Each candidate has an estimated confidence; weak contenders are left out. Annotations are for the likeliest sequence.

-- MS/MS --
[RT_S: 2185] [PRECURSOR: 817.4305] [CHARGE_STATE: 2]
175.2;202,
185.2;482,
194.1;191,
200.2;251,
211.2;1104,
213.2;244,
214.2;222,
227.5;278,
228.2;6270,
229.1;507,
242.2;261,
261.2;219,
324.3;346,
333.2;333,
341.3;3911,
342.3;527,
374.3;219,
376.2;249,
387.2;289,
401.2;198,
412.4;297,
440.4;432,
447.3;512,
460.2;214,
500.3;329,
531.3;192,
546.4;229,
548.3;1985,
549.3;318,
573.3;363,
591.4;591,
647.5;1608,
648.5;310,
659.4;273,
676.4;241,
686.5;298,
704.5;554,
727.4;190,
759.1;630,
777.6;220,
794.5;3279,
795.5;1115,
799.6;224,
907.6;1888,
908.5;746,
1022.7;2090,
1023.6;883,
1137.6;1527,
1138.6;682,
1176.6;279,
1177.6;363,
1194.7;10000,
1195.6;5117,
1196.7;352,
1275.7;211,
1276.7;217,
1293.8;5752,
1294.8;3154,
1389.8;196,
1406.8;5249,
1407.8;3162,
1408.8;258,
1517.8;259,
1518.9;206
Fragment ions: 175.2 -> y1, 333.2 -> y3, 447.3 -> y4, 548.3 -> y5, 647.5 -> y6, 794.5 -> y7, 907.6 -> y8, 1022.7 -> y9, 1137.6 -> y10, 1194.7 -> y11, 1293.8 -> y12, 1406.8 -> y13, 228.2 -> b2, 341.3 -> b3, 440.4 -> b4, 727.4 -> b7, 531.3 -> y5-NH3, 777.6 -> y7-NH3, 1176.6 -> y11-H2O, 1177.6 -> y11-NH3, 1275.7 -> y12-H2O, 1276.7 -> y12-NH3, 1389.8 -> y13-NH3, 1517.8 -> y14-NH3, 211.2 -> b2-NH3, 324.3 -> b3-NH3, 200.2 -> a2, 412.4 -> a4, 549.3 -> y5 isotope, 648.5 -> y6 isotope, 795.5 -> y7 isotope, 908.5 -> y8 isotope, 1023.6 -> y9 isotope, 1138.6 -> y10 isotope, 1195.6 -> y11 isotope, 1294.8 -> y12 isotope, 1407.8 -> y13 isotope, 1518.9 -> y14-NH3 isotope
Sequence: VQLVGDDIFVTNTGR, 99%
Molecular formula: C71H116N20O24
Precursor mass error: -0.4 ppm
Matched intensity: 88%
Backbone bonds with an ion: 12 of 14
Measured neutral mass: 1632.846 Da
Residues whose order the peaks leave open: V1-Q2, T13-G14

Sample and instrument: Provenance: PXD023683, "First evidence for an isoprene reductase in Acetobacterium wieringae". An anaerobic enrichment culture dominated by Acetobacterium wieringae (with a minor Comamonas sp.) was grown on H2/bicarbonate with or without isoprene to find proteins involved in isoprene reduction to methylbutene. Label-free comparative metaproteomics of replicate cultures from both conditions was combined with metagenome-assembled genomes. Pooled cell aggregates bead-beaten, 30 kDa filter washed, FASP with DTT/iodoacetamide and trypsin; nanoLC C18 30 min gradient, Orbitrap Fusion Lumos positive ESI data-dependent acquisition, label-free. The sample: organism: enrichment culture (Acetobacterium wieringae and Comamonas sp.); material: cells; medium: H2/bicarbonate minimal medium; treatment: no isoprene; time: 10 days. Cleaved with trypsin. These are HCD spectra acquired on Orbitrap Fusion Lumos. Low-resolution MS/MS; allow 0.5 m/z on fragment masses.